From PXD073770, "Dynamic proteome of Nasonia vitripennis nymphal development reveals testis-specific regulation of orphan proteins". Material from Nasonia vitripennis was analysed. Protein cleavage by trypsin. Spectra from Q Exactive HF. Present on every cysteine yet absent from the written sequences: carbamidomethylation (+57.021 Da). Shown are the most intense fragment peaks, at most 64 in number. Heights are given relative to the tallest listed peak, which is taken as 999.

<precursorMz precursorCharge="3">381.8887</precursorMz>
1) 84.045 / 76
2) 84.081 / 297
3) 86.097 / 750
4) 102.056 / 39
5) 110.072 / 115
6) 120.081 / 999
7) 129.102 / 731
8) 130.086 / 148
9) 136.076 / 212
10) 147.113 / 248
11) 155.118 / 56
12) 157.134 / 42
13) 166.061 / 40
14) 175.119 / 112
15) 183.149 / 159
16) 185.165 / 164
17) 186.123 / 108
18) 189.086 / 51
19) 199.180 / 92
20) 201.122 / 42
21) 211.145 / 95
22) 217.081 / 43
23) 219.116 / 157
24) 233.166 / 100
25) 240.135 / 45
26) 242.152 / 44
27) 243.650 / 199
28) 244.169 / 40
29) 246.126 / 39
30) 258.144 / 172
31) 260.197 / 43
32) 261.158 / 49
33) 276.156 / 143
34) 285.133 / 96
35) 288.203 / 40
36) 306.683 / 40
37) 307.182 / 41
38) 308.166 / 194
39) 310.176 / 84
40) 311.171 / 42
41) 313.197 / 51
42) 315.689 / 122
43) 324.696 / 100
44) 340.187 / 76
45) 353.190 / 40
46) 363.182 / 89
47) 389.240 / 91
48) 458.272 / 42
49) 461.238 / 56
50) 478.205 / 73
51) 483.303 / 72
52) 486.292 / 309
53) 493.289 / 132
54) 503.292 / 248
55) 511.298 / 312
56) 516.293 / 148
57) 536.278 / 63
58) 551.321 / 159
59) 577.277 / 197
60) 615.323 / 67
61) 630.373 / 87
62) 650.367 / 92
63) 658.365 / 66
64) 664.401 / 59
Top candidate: GVRPTFPIEK
Assignment confidence: 99%
PTMs: none | Calculated monoisotopic mass: 1142.6448 Da | Explained intensity: 59% | Bonds covered: 6 of 9 | From protein: BTB domain-containing protein (A0A7M7Q2X5) | Residues: 974-983 | Organism: Nasonia vitripennis | Precursor neutral mass: 1142.644 Da | Residues whose order the peaks leave open: G1-R3, P4-T5
Peaks accounted for:
- y1, 147.113
- y2, 276.156
- y3, 389.240
- y4, 486.292
- y4 2+, 243.650
- b3, 313.197
- b5, 511.298
- b6, 658.365
- y1-NH3, 130.086
- y2-H2O, 258.144
- b5-H2O, 493.289
- a2, 129.102
- a5, 483.303
- a6, 630.373
- int. PI-CO, 183.149
- int. PI, 211.145
- int. PIE, 340.187
- immonium E-H2O, 84.045
- immonium K-NH3, 84.081
- immonium L/I, 86.097
- immonium E, 102.056
- immonium F, 120.081